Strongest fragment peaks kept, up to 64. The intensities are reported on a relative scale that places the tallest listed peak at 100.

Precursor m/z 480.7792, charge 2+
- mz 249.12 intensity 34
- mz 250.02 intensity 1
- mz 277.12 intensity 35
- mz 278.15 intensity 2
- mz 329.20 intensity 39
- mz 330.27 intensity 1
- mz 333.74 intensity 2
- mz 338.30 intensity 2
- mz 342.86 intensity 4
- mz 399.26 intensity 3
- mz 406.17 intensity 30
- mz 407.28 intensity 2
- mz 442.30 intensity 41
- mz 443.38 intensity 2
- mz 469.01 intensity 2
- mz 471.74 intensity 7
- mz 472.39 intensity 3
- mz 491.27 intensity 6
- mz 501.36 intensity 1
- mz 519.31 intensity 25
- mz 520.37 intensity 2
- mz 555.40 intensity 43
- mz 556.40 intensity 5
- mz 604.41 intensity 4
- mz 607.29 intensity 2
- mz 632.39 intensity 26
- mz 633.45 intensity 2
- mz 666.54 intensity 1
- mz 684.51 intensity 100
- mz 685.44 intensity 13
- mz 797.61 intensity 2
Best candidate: YLEIIPGR, very strong
Mass error: -0.2 ppm
Backbone bonds with an ion: 5 of 7
Annotation:
684.51 → y6+
555.40 → y5+
442.30 → y4+
329.20 → y3+
277.12 → b2+
249.12 → a2+
406.17 → b3+
632.39 → b5+
519.31 → b4+
685.44 → y6+ isotope
471.74 → prec-H2O++
491.27 → a4+
556.40 → y5+ isotope
604.41 → a5+
342.86 → y6++
399.26 → y7++
633.45 → b5+ isotope
333.74 → y6-H2O++
797.61 → y7+
443.38 → y4+ isotope
520.37 → b4+ isotope
407.28 → b3+ isotope

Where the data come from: Conditions of this sample: run type: fraction series; organism: Methanosaeta and Candidatus Velamenicoccus archaeovorus (enrichment culture); material: cells; medium: methanogenic medium with limonene as carbon source; extract: 10 000 S pellet (10kS cells); fraction: gel slice 10. The protein sample was treated with trypsin for digestion. Peptides were fragmented with CID and the spectra were recorded on LTQ Orbitrap Velos. MS2 resolution: low (0.5 m/z tolerance).